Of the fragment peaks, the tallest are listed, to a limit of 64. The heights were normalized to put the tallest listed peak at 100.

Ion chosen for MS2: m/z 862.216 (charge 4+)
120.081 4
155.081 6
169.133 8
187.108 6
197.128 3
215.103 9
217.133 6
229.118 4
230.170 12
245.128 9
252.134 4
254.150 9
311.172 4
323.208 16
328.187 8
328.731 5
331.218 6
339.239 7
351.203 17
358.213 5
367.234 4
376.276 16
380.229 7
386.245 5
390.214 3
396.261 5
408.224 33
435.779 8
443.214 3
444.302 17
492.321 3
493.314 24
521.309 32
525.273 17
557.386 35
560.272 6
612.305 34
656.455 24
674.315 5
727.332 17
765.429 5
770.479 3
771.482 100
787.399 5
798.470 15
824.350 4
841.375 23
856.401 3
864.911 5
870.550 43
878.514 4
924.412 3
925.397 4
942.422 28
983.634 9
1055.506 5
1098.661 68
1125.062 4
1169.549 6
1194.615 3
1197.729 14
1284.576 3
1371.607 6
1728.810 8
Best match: [TMT6plex]-TIIVDVLDVPGPVGIPFLSDNLTNDSC[Methylthio]K[TMT6plex] (prob. 99%)
Molecular formula: C148[13C]8H255N33[15N]2O47S2
Bonds covered: 20 of 27
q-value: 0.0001
Observed mass: 3444.835 Da
Labelled peaks:
771.482 → b5
1098.661 → b8
870.550 → b6
557.386 → b3
612.305 → y3
408.224 → int PGPVG
521.309 → int PGPVGI
942.422 → y6
656.455 → b4
841.375 → y5
444.302 → b2
727.332 → y4
351.203 → int VPGP
525.273 → y2
376.276 → y1
1197.729 → b9
230.170 → cleaved tag
983.634 → b7
215.103 → int VD
254.150 → int VPG
245.128 → int PF
1728.810 → y13
328.187 → int IVD
169.133 → int VP-CO
217.133 → int PF-CO
155.081 → int PG
187.108 → int VD-CO
331.218 → b1
1371.607 → y10
1169.549 → y8
560.272 → int PFLSD
674.315 → int PFLSDN
358.213 → int IPF
1055.506 → y7
864.911 → y13++
367.234 → int PVGI
229.118 → int LD
925.397 → y6-NH3
311.172 → int GPVG
824.350 → y5-NH3
1125.062 → y19++
120.081 → F immonium
252.134 → int PGP
443.214 → int DVLD
197.128 → int VP
1284.576 → y9
856.401 → y13-NH3++
924.412 → y6-H2O

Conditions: The sample derives from Mus musculus. Sample conditions: strain: C57BL/6J; material: quadriceps muscle; extract: TiO2 phosphopeptide enrichment (acetyl-lysine flow-through); sex: male; mixed groups: young, aged, aged + Corylin, pooled reference. The peptides come from proteins digested with trypsin. Instrument used: Orbitrap Fusion Lumos.